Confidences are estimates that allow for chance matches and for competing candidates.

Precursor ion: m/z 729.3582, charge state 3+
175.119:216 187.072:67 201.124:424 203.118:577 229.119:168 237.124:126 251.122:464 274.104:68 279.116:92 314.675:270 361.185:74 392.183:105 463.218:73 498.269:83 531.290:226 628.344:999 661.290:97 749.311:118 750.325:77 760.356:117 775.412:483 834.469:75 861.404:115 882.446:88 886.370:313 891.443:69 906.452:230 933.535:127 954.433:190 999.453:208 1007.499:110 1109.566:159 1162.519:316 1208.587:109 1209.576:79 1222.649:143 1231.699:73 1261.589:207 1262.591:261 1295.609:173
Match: DLYAN[Deamidated]TVLSGGSTMFPGIADR (prob. 0.95)
Molecular formula: C95H148N24O33S | Precursor mass error: +7.6 ppm | Explained intensity: 65% | Neutral mass: 2185.053 Da | Stretches of unproven order: D1-L2, N5-L8, G10-S12, G17-I18, A19-D20
Fragment matches: 628.344 is y6, 775.412 is y7, 251.122 is internal-MF-CO, 201.124 is a2, 1162.519 is b12-NH3, 314.675 is y6++, 1262.591 is b13-H2O, 906.452 is y8, 531.290 is y5, 175.119 is y1, 1295.609 is y13, 229.119 is b2, 760.356 is b7-H2O, 1007.499 is y9, 1208.587 is y12, 392.183 is b3, 661.290 is b6-H2O, 279.116 is internal-MF, 361.185 is y3, 463.218 is b4, 891.443 is b8, 187.072 is internal-AN[Deamidated]

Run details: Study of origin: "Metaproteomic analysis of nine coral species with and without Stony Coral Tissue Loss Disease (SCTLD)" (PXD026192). Sample conditions: organism: Diploria labyrinthiformis; material: coral nubbin (tissue with skeleton). Enzymatic digestion was performed using trypsin. The experiment used Orbitrap Fusion Lumos as its mass spectrometer.